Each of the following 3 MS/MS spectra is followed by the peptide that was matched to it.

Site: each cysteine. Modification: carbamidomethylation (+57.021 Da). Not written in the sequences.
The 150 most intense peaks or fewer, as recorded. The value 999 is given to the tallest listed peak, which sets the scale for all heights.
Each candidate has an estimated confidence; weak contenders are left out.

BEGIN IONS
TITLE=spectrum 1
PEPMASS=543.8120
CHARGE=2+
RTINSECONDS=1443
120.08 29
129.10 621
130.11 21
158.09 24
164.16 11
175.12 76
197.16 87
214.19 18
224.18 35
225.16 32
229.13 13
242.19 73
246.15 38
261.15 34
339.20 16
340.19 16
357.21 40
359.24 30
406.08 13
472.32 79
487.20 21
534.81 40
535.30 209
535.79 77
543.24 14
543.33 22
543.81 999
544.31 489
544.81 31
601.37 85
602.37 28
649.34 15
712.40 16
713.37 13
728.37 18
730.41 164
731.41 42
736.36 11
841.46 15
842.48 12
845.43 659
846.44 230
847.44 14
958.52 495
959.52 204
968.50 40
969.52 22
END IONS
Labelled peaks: 158.09 -> y_1-17, 175.12 -> y_1, 214.19 -> a_2, 224.18 -> b_2-18, 225.16 -> b_2-17, 229.13 -> y_2-17, 242.19 -> b_2, 246.15 -> y_2, 339.20 -> b_3-18, 340.19 -> b_3-17, 357.21 -> b_3, 359.24 -> y_3, 472.32 -> y_4, 487.20 -> internal LDEE, 534.81 -> precursor-18^2, 535.30 -> precursor-17^2, 543.81 -> precursor^2, 544.31 -> precursor^2 13C, 544.81 -> precursor^2 13C2, 601.37 -> y_5, 602.37 -> y_5 13C, 712.40 -> y_6-18, 713.37 -> y_6-17, 728.37 -> b_6, 730.41 -> y_6, 731.41 -> y_6 13C, 841.46 -> b_7, 845.43 -> y_7, 846.44 -> y_7 13C, 847.44 -> y_7 13C2, 958.52 -> y_8, 959.52 -> y_8 13C
Candidate: KLDEEIIAR (secure, 99%)
Matched intensity: 81%
Cleavages seen: 8 of 8
Source protein: Tryptophan--tRNA ligase, cytoplasmic (wars-1, G5EDY2)

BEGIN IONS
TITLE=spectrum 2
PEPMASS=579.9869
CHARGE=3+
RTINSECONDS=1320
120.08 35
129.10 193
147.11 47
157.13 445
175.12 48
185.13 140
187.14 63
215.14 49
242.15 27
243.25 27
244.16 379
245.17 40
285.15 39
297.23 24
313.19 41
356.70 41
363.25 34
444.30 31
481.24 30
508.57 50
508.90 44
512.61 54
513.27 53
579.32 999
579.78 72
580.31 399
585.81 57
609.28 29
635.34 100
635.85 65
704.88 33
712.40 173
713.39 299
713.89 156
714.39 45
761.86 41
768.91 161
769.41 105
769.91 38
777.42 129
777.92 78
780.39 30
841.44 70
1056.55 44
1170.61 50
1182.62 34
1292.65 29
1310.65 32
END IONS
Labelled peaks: 129.10 -> y_1-18, 147.11 -> y_1, 157.13 -> a_2, 185.13 -> b_2, 242.15 -> internal LQ, 244.16 -> y_2, 245.17 -> y_2 13C, 285.15 -> internal QGV, 313.19 -> b_3, 356.70 -> y_7^2, 585.81 -> y_11^2, 635.34 -> y_12^2, 704.88 -> y_14-17^2, 712.40 -> y_7, 713.39 -> y_14^2, 713.89 -> y_14^2 13C, 714.39 -> y_14^2 13C2, 768.91 -> y_15-17^2, 769.41 -> y_15-17^2 13C, 769.91 -> y_15-17^2 13C2, 777.42 -> y_15^2, 777.92 -> y_15^2 13C, 841.44 -> y_8, 1056.55 -> y_10, 1170.61 -> y_11
Candidate: ALQGVVNSKEPGQSVPK (secure, 99%)
Matched intensity: 56%
Cleavages seen: 9 of 16
Source protein: Cullin-2 (cul-2, Q17390)

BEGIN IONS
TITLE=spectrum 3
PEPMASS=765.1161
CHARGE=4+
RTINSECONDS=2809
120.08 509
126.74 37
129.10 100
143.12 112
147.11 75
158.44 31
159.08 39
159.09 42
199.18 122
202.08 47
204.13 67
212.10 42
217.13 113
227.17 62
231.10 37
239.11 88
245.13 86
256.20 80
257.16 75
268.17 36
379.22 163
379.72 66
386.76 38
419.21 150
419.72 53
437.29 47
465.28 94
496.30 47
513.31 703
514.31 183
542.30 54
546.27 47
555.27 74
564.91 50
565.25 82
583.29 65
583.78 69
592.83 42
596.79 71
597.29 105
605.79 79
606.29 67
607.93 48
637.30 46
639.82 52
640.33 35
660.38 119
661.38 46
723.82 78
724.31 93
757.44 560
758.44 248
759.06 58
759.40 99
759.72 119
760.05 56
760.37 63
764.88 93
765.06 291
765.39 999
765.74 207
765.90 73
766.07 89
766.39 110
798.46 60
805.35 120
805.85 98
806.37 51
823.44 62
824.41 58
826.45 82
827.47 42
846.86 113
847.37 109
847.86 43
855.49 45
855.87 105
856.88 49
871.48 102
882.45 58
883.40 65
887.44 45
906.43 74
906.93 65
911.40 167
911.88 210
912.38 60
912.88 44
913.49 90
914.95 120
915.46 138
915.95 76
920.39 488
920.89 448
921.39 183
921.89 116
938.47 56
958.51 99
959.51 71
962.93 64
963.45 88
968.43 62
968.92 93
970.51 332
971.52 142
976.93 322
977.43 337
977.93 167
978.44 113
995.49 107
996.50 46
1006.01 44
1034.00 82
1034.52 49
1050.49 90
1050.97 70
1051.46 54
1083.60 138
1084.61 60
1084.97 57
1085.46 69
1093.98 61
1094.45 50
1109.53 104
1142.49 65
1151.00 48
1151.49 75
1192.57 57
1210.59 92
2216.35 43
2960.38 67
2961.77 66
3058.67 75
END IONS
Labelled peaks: 120.08 -> Imm-F, 202.08 -> a_2, 212.10 -> internal NP, 217.13 -> internal PF-28, 231.10 -> internal TE, 245.13 -> internal PF, 257.16 -> y_5^2, 379.22 -> y_7^2, 379.72 -> y_7^2 13C, 513.31 -> y_5, 514.31 -> y_5 13C, 660.38 -> y_6, 661.38 -> y_6 13C, 723.82 -> b_12^2, 724.31 -> b_12^2 13C, 757.44 -> y_7, 758.44 -> y_7 13C, 805.35 -> b_13^2, 805.85 -> b_13^2 13C, 846.86 -> b_14-18^2, 847.37 -> b_14-18^2 13C, 847.86 -> b_14-18^2 13C2, 855.87 -> b_14^2, 871.48 -> y_8, 911.40 -> b_15-18^2, 911.88 -> b_15-17^2, 912.38 -> b_15-17^2 13C, 912.88 -> b_15-17^2 13C2, 920.39 -> b_15^2, 920.89 -> b_15^2 13C, 921.39 -> b_15^2 13C2, 921.89 -> b_15^2 13C3, 958.51 -> y_9, 959.51 -> y_9 13C, 968.43 -> b_16-17^2, 976.93 -> b_16^2, 977.43 -> b_16^2 13C, 977.93 -> b_16^2 13C2, 978.44 -> b_16^2 13C3, 1084.97 -> b_18-18^2, 1085.46 -> b_18-17^2, 1093.98 -> b_18^2, 1142.49 -> b_19-17^2, 1151.00 -> b_19^2, 1151.49 -> b_19^2 13C
Candidate: NDKEHAVQHEEEYTELFSNPFPAAVR (probable, 90%)
Matched intensity: 48%
Cleavages seen: 10 of 25
Source protein: Propionyl-CoA carboxylase beta chain, mitochondrial (pccb-1, Q20676)

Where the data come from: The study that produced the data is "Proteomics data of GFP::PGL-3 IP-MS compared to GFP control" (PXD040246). Sample source (organism): Caenorhabditis elegans. Sample details: material: embryos; treatment: heat stress (26 °C); extract: GFP-Trap immunoprecipitation. Protease used: trypsin. MS/MS on Orbitrap Exploris 480, fragmentation by HCD.